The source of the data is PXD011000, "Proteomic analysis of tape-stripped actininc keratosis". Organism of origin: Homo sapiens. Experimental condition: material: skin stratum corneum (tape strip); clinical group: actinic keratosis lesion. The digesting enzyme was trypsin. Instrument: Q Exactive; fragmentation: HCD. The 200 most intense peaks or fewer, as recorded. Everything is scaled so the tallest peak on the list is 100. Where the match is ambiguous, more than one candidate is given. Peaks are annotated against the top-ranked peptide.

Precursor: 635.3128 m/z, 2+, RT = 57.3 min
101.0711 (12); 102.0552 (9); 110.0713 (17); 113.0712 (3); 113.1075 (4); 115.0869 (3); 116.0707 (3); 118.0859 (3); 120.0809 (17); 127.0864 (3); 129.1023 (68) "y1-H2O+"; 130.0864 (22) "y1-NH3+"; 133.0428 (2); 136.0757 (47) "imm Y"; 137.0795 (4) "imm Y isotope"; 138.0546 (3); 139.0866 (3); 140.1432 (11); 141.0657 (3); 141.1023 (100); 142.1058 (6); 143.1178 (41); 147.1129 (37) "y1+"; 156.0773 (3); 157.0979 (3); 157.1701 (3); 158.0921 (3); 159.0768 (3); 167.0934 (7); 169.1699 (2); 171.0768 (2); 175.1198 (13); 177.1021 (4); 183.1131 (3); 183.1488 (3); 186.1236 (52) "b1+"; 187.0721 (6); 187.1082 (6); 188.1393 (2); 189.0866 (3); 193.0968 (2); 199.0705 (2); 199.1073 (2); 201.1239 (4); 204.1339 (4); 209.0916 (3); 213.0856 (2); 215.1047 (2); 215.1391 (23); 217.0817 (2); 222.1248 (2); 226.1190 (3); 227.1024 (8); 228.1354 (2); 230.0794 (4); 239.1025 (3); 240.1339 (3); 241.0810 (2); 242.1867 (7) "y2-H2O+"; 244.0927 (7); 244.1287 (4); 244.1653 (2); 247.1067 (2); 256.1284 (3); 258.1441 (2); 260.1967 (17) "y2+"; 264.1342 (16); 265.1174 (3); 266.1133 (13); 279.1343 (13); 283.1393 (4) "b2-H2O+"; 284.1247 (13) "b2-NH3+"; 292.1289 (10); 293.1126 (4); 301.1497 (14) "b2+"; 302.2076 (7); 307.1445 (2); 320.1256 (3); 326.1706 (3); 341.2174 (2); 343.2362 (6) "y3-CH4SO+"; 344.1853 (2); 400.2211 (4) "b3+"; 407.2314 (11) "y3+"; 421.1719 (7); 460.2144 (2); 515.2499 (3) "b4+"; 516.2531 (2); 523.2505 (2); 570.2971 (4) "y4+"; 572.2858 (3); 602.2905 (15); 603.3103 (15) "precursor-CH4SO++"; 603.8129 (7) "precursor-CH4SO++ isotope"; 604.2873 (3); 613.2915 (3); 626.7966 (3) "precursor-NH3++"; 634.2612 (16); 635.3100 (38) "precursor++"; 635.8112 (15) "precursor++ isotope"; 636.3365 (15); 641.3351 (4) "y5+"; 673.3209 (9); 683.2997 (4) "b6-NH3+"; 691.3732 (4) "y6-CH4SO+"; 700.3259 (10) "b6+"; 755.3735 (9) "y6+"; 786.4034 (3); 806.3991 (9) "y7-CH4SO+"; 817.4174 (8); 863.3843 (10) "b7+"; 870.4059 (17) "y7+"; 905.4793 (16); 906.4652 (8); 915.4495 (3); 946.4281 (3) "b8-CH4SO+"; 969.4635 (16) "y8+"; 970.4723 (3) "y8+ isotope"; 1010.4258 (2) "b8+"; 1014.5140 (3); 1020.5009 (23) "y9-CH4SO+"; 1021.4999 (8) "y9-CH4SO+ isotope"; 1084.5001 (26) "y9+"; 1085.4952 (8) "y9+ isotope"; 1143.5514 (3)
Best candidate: (cam)-KDVDNAYM(ox)IK, 0.75; else K(cam)DVDNAYM(ox)IK, 0.15
Same sequence; the site is what is uncertain.
Protein's organism: Homo sapiens